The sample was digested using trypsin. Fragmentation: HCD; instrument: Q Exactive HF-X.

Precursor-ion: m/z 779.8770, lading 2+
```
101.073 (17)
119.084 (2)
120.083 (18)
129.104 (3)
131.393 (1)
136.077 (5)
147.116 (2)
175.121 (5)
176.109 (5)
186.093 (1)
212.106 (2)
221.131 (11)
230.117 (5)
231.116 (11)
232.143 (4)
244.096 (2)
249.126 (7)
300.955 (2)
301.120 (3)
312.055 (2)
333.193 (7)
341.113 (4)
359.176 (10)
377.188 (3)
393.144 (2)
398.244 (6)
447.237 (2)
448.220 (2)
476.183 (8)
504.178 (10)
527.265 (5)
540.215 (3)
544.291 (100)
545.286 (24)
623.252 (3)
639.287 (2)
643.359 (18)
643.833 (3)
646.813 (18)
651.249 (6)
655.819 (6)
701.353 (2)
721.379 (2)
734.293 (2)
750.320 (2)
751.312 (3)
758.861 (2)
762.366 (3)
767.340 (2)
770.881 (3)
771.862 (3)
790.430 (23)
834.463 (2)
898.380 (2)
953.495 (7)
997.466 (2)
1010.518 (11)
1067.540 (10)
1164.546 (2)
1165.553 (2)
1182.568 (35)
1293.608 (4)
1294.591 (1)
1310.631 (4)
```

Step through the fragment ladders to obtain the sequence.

The precursor is at m/z 779.8770, its charge is 2+, and its neutral mass is 1557.739 Da.

y series, C-terminal residue first, counted from water plus a proton (19.018):
y1 175.121: +156.103 = R
y2 232.143: +57.022 = G
y3 333.193: +101.050 = T
y4 447.237: +114.044 = N
y5 544.291: +97.054 = P
y6 643.359: +99.068 = V
y7 790.430: +147.071 = F
y8 953.495: +163.065 = Y
y9 1010.518: +57.023 = G
y10 1067.540: +57.022 = G
y11 1182.568: +115.028 = possibly D
y12 1310.631: +128.063 = Q
From the last y ion up to MH+: 248.12 = possibly F + T (order not shown)

From a start of one proton (1.007), the b ions read from the N-terminal end:
b2 249.126: +248.119 = possibly F + T (order not shown)
b3 377.188: +128.062 = Q

That gives (248.119 Da)Q(115.028 Da)GGYFVPNTGR; these steps do not settle the rest.

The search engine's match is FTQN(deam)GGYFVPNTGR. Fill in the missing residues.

Gap 248.119 -> FT (248.116)
Gap 115.028 -> N(deam) (115.027)
The whole peptide comes to 1557.721 Da, against 1557.739 measured.

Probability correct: 0.99
Peak identities: 544.291 y_5, 1182.568 y_11, 790.430 y_7, 120.083 immonium F, 643.359 y_6, 646.813 y_12-H2O^2, 101.073 immonium Q, 1010.518 y_9, 231.116 b_2-H2O, 221.131 a_2, 1067.540 y_10, 359.176 b_3-H2O, 953.495 y_8, 333.193 y_3, 249.126 b_2, 655.819 y_12^2, 527.265 y_5-NH3, 230.117 internal-TQ, 136.077 immonium Y, 175.121 y_1, 1310.631 y_12, 1293.608 y_12-NH3, 232.143 y_2, 751.312 b_7-H2O, 377.188 b_3, 301.120 internal-QN(deam)G, 447.237 y_4, 212.106 internal-PN, 898.380 b_8-H2O, 244.096 internal-QN(deam), 393.144 internal-N(deam)GGY